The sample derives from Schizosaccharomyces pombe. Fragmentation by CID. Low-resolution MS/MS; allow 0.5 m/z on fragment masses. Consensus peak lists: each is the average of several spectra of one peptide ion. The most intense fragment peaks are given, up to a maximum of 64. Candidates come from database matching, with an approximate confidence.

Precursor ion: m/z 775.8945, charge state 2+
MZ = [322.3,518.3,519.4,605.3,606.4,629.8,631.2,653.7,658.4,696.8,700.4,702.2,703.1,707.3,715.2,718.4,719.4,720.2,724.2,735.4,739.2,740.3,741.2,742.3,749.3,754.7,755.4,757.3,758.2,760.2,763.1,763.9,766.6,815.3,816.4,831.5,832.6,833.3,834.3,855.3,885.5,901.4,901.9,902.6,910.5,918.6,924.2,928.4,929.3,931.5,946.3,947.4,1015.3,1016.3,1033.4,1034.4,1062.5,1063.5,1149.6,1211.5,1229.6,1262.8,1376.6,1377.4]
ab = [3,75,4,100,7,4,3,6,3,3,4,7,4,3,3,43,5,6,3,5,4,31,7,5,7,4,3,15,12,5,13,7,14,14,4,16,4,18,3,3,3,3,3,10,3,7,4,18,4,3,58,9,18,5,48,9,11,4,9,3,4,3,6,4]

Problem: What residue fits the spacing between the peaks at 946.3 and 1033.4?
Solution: With a residue mass of 87.0, serine (S) matches the gap of 87.1.

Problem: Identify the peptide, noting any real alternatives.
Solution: GC[+57.0215]ALSC[+57.0215]AILSPVFR (near certain)

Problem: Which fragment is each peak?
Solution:
605.3: y5+
518.3: y4+
946.3: b9+
1033.4: b10+
718.4: y6+
928.4: b9-H2O+
1015.3: b10-H2O+
833.3: b8+
831.5: y7+
766.6: p-H2O++
815.3: b8-H2O+
1062.5: y9+
902.6: y8+
1149.6: y10+
1034.4: b10+ isotope
947.4: b9+ isotope
606.4: y5+ isotope
702.2: b7-H2O+
720.2: b7+
1376.6: b13+
719.4: y6+ isotope
1016.3: b10-H2O+ isotope
1229.6: b12+
832.6: y7+ isotope
700.4: y6-H2O+
929.3: b9-H2O+ isotope
1063.5: y9+ isotope
519.4: y4+ isotope
703.1: b7-H2O+ isotope
816.4: b8-H2O+ isotope
1377.4: b13+ isotope
322.3: y2+
631.2: b6-H2O+
1262.8: y11+
885.5: y8-NH3+
834.3: b8+ isotope
1211.5: b12-H2O+

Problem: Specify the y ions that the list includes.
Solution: y2, y4, y5, y6, y7, y8, y9, y10 and y11.

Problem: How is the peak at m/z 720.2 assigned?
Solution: The peak at m/z 720.2 is b7+: the first 7 residues (GCALSCA), charge 1+.